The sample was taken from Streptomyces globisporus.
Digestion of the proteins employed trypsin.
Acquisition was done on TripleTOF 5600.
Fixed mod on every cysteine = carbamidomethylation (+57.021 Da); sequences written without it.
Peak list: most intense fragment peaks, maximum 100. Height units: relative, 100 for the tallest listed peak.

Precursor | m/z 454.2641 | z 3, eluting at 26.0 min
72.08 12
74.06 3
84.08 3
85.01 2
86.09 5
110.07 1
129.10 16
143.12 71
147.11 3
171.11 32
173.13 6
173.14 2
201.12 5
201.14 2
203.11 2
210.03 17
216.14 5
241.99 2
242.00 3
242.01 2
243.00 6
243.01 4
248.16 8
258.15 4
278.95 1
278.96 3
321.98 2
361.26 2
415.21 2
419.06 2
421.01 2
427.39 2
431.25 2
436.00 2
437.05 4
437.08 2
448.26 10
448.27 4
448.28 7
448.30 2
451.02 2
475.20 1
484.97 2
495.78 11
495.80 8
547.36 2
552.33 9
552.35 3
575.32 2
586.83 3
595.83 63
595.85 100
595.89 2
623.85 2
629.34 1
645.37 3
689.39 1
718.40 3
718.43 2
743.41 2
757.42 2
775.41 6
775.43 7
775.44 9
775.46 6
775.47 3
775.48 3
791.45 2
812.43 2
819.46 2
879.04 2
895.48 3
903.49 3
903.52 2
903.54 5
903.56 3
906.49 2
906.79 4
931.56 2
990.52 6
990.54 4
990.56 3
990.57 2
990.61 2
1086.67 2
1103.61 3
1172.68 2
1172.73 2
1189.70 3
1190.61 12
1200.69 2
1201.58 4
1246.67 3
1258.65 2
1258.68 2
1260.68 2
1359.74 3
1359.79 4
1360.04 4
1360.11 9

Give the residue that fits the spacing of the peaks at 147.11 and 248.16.
A difference of 101.05 is observed; it matches threonine (T), residue mass 101.05.

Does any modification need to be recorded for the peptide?
No, none.

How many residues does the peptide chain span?
Residue count: 14.

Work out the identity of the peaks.
72.08 = immonium V; 74.06 = y1²⁺; 86.09 = immonium L/I; 129.10 = y1-H2O; 143.12 = a2; 147.11 = y1; 171.11 = b2; 173.13 = int. SL-CO; 201.12 = int. SL; 248.16 = y2; 258.15 = b3; 431.25 = y4-NH3; 448.26 = parent-H2O³⁺; 448.28 = y4; 495.78 = y10²⁺; 552.33 = y11²⁺; 586.83 = y12-H2O²⁺; 595.85 = y12²⁺; 645.37 = y13²⁺; 718.40 = y7; 757.42 = y8-H2O; 775.43 = y8; 895.48 = b10-H2O; 903.52 = y9; 990.56 = y10; 1172.68 = y12-H2O

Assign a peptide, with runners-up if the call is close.
1. AVSLSKGGNVSLTK (0.99)

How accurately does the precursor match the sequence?
Error -1.3 ppm vs. calculated m/z 454.2647.